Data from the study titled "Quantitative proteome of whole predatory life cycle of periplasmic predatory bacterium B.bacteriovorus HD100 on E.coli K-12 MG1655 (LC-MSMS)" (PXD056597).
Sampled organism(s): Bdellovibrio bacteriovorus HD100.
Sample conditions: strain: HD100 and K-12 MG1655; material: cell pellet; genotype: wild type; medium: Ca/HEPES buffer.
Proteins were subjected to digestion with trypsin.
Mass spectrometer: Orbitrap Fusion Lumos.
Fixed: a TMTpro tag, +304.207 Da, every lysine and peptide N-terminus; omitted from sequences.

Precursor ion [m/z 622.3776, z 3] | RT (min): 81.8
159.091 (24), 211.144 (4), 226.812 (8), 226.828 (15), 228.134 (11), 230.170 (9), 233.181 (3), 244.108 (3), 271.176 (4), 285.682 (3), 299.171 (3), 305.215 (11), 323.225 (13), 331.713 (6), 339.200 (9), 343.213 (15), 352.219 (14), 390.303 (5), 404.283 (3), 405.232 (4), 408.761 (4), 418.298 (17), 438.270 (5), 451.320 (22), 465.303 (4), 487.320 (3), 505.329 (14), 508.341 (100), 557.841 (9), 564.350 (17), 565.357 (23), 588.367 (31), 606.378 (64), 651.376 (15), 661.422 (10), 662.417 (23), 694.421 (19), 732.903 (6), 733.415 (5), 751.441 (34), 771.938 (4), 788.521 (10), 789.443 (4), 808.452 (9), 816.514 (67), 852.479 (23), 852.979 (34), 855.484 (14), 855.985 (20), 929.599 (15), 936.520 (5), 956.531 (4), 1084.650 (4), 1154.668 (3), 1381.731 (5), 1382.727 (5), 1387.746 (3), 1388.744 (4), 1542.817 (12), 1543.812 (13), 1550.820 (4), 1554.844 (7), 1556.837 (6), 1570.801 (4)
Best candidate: ISTPILNAGWGK 0.99
Mass error: +2.3 ppm; Matched intensity: 55%; Backbone bonds with an ion: 9 of 11; Protein: Aspartate carbamoyltransferase (pyrB, Q6MPJ8); Organism: Bdellovibrio bacteriovorus; Observed mass: 1864.111 Da
Identified fragments: 159.091 = immonium W, 211.144 = PI internal, 228.134 = LN internal, 244.108 = GW internal, 299.171 = LNA internal, 305.215 = tag ion, 339.200 = y3-NH3^2, 390.303 = a1, 418.298 = b1, 438.270 = PILN internal, 451.320 = y1, 487.320 = b2-H2O, 505.329 = b2, 508.341 = y2, 588.367 = b3-H2O, 606.378 = b3, 694.421 = y3, 751.441 = y4, 788.521 = a5, 816.514 = b5, 929.599 = b6, 936.520 = y6, 1154.668 = b9-NH3